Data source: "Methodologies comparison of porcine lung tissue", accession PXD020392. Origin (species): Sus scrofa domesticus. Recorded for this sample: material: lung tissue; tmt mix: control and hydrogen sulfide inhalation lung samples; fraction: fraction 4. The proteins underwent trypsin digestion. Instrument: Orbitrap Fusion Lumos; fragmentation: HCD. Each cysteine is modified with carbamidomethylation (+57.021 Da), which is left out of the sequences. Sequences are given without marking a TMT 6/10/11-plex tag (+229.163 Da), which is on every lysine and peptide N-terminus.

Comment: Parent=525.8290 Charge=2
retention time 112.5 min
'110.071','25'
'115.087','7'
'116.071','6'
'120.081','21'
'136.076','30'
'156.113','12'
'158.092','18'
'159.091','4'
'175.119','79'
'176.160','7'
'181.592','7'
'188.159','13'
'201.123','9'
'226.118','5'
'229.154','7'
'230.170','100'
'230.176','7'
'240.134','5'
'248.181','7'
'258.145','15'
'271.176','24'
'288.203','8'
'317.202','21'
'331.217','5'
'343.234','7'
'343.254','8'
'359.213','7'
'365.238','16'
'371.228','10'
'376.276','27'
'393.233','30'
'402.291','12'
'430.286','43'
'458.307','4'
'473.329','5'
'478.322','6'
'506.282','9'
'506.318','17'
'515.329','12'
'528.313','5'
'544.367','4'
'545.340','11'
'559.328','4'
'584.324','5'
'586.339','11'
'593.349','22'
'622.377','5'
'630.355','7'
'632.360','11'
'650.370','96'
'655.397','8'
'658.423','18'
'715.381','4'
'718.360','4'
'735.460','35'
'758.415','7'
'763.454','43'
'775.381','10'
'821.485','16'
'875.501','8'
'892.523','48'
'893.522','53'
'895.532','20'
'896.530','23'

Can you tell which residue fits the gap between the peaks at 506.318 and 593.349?
The step is 87.031; serine (S) has residue mass 87.032 and matches it.

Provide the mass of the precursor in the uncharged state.
Using (m/z − 1.00728) × 2, the mass is 1049.643 Da.

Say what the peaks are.
y1 +R 175.12; y2 +L 288.20; y4 +GI 458.31; y5 +S 545.34; y6 +I 658.42; b1 +Y 393.23; b2 +I 506.32; b3 +S 593.35; b4 +G 650.37; b5 +I 763.45; y1-NH3 158.09; y2-NH3 271.18; y5-NH3 528.31; b4-H2O 632.36; a1 365.24; a2 478.32; a4 622.38; a5 735.46; int ISG-H2O 240.13; int ISG 258.15; int ISGI 371.23; imm(Y) 136.08; intact tag 230.17

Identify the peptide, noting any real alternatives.
* YISGILR (high)
* YISGLLR (very low)
I/L variants: identical fragment masses.

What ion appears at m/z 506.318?
m/z: 506.318 | Ion: b2 | Description: the first 2 residues (YI), charge 1+